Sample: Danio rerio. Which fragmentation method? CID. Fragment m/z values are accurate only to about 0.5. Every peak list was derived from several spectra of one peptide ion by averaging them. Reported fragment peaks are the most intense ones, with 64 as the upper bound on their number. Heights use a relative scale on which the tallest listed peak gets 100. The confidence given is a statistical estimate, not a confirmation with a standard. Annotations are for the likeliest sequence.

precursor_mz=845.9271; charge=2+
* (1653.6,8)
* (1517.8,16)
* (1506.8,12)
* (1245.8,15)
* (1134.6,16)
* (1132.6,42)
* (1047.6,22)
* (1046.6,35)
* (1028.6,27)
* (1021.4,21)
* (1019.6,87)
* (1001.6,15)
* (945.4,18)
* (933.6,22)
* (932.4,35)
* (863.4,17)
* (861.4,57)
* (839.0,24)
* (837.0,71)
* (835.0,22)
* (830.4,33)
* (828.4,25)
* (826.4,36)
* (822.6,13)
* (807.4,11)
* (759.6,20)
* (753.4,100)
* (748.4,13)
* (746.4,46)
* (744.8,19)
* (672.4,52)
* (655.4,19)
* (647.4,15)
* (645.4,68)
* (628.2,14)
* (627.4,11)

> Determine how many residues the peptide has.
The peptide has 15 residues.

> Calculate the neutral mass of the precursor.
A neutral mass of 1689.840 Da follows from (m/z − 1.00728) × 2.

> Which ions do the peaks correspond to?
627.4 -> y5-H2O+; 628.2 -> y5-NH3+; 645.4 -> y5+; 655.4 -> b6-NH3+; 672.4 -> b6+; 746.4 -> y6+; 753.4 -> y13++; 759.6 -> b7+; 830.4 -> b8+; 837.0 -> parent-H2O++; 861.4 -> y7+; 932.4 -> y8+; 933.6 -> y8+ M+1; 945.4 -> b9+; 1001.6 -> y9-H2O+; 1019.6 -> y9+; 1028.6 -> b10-H2O+; 1046.6 -> b10+; 1047.6 -> b10+ M+1; 1132.6 -> y10+; 1245.8 -> y11+

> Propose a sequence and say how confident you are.
1. GQPYLISADTPEMIR 99%